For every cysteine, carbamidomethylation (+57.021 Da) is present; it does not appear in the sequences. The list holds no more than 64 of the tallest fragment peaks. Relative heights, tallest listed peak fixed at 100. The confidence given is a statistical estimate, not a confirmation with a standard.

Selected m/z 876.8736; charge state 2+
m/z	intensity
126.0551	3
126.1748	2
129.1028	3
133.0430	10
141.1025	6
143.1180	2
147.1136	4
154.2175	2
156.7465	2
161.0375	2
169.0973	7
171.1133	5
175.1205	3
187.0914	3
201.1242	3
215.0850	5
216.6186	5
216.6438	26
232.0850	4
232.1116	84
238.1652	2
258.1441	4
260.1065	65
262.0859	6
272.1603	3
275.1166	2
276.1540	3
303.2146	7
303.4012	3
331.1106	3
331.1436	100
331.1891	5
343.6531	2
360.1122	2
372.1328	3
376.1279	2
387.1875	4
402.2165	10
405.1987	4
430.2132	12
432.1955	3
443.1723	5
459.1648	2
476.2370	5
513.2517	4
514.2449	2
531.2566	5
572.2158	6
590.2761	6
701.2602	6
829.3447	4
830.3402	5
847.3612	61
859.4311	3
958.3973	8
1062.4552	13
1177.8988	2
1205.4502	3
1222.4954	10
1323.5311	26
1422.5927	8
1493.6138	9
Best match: CVAVTCSQPCNAEEK [confident, 99%]
Modified residues: only the fixed ones; Formula: C68H113N21O27S3; Calculated monoisotopic mass: 1751.7277 Da; Matched intensity: 82%; Protein's organism: Mus musculus; Observed mass: 1751.733 Da; Specificity: one end was not made by the enzyme
Labelled peaks: 129.1028 (y1-H2O) | 133.0430 (a1) | 143.1180 (int. VA-CO) | 147.1136 (y1) | 171.1133 (int. VA) | 201.1242 (int. VT) | 232.1116 (a2) | 258.1441 (y2-H2O) | 260.1065 (b2) | 262.0859 (int. TC) | 272.1603 (int. AVT) | 276.1540 (y2) | 331.1436 (b3) | 372.1328 (int. PCN) | 376.1279 (int. CSQ) | 387.1875 (y3-H2O) | 402.2165 (a4) | 405.1987 (y3) | 430.2132 (b4) | 443.1723 (int. PCNA) | 476.2370 (y4) | 513.2517 (b5-H2O) | 531.2566 (b5) | 572.2158 (int. PCNAE) | 590.2761 (y5) | 701.2602 (int. PCNAEE) | 829.3447 (y7-H2O) | 830.3402 (y7-NH3) | 847.3612 (y7) | 958.3973 (y8-NH3) | 1062.4552 (y9) | 1205.4502 (y10-NH3) | 1222.4954 (y10) | 1323.5311 (y11) | 1422.5927 (y12) | 1493.6138 (y13)

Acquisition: Species in the dataset: Homo sapiens and Mus musculus. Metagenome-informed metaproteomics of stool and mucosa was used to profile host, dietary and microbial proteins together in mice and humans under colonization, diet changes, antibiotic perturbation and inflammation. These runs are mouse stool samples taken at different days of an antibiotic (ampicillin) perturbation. Proteins were subjected to digestion with trypsin. Fragmentation | HCD.